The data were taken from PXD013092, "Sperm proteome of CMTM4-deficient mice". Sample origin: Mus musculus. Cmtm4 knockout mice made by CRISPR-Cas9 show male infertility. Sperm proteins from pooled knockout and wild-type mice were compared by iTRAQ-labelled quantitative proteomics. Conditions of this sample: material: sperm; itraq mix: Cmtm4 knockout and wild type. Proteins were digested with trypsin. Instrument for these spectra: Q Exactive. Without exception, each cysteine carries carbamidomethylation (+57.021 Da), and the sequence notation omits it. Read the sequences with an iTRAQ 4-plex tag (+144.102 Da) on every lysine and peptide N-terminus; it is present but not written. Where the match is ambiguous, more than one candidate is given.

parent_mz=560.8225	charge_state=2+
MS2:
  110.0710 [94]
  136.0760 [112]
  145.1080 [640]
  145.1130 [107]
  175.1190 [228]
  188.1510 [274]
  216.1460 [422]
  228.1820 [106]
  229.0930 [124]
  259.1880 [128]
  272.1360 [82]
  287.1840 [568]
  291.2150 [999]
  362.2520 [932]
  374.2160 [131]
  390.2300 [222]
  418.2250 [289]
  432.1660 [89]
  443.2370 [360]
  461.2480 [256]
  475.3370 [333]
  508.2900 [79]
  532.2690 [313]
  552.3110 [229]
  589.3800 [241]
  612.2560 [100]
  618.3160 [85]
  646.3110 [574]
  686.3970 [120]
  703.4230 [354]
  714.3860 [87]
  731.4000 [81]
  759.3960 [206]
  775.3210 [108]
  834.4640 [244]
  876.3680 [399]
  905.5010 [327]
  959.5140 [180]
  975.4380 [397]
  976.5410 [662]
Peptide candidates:
#1 AAMNNLAK: 0.99
Chemical formula: C42[13C]6H85N13[15N]2O13S
Monoisotopic mass: 1119.6314 Da
Bond coverage: 7 of 7
From protein: Beta-1,3-galactosyl-O-glycosyl-glycoprotein beta-1,6-N-acetylglucosaminyltransferase 4 (Gcnt4, E9Q649)
Taxon: Mus musculus
Observed mass: 1119.630 Da
Order taken from the database: none
Explained peaks: 291.2150: y1, 362.2520: y2, 145.1080: tag ion, 646.3110: b5, 287.1840: b2, 216.1460: b1, 703.4230: y5, 475.3370: y3, 905.5010: y7, 532.2690: b4, 418.2250: b3, 188.1510: a1, 834.4640: y6, 589.3800: y4, 552.3110: precursor-NH3²⁺, 390.2300: a3, 759.3960: b6, 259.1880: a2, 229.0930: int(NN), 686.3970: y5-NH3, 618.3160: a5, 731.4000: a6